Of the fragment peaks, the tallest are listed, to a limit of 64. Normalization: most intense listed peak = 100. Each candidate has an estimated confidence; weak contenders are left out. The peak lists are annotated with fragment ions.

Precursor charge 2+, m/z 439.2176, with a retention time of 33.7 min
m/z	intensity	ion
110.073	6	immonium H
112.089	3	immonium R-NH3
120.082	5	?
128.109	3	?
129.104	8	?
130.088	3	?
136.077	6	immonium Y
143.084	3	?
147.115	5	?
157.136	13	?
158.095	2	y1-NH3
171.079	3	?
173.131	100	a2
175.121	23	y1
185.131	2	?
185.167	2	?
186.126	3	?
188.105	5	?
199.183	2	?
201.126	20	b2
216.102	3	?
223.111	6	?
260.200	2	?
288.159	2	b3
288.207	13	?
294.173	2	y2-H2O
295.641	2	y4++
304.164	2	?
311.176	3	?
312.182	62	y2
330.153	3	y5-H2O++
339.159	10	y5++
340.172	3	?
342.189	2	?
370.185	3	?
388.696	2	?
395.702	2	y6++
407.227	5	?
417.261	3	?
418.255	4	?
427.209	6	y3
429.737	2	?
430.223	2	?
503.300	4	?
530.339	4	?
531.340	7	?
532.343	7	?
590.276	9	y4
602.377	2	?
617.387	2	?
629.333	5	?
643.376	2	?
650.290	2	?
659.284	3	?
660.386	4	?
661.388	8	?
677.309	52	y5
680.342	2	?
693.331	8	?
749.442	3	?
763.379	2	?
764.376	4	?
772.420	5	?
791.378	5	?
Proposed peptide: SLSYDHR
Match probability: 0.99
Calculated mass: 876.4090 Da
Share of listed intensity explained: 61%
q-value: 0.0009
Peptide ends: one end was not made by the enzyme

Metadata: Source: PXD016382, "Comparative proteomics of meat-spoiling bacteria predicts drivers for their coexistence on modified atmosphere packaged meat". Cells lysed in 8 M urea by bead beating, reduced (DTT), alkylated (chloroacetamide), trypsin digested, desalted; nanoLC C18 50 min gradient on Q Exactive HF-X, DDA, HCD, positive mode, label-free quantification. Recorded for this sample: material: bacterial cells; medium: meat simulation medium; time: exponential growth phase. Protease used: trypsin. Data were collected with HCD fragmentation on Q Exactive HF-X.